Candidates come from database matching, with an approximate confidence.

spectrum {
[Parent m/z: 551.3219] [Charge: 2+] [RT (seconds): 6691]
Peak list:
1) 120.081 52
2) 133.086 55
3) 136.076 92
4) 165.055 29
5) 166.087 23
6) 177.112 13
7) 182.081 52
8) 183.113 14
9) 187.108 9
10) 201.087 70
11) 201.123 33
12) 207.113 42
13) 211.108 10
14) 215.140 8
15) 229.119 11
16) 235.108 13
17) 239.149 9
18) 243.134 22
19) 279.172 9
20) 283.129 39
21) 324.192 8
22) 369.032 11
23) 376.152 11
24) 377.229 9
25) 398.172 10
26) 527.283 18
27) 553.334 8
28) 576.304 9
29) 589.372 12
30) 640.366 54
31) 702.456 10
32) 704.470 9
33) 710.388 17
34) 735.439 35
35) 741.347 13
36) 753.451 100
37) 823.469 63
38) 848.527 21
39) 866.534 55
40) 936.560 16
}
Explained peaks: {"y1 +F": 166.087, "y2 +I": 279.172, "y6": 704.470, "b2 +YA": 235.108, "b3 +Y": 398.172, "b6 +LKA": 710.388, "b7 +I": 823.469, "b8 +I": 936.560, "a2": 207.113, "imm. F": 120.081, "imm. Y": 136.076}
Matches:
1. YAYLKAIIF (high)
Mods: none
Molecular formula: C57H84N10O12
Error: +2.0 ppm
Matched intensity: 32%
Cleavages seen: 5 of 8
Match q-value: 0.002
From protein: Hepatocyte nuclear factor 4-alpha (HNF4A, P41235)
Location: 286-294
Observed mass: 1100.629 Da
Residues the ladder does not order: Y1-A2, L4-A6

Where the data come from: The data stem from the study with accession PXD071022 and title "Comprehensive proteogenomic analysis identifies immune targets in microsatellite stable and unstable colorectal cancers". This sample is of Homo sapiens origin. Recorded for this sample: material: primary tumor tissue (colon); clinical group: colorectal adenocarcinoma; extract: HLA class I peptides (W6/32 immunoprecipitation). The analysis was done without digesting the sample with a protease. Acquisition instrument: Orbitrap Ascend.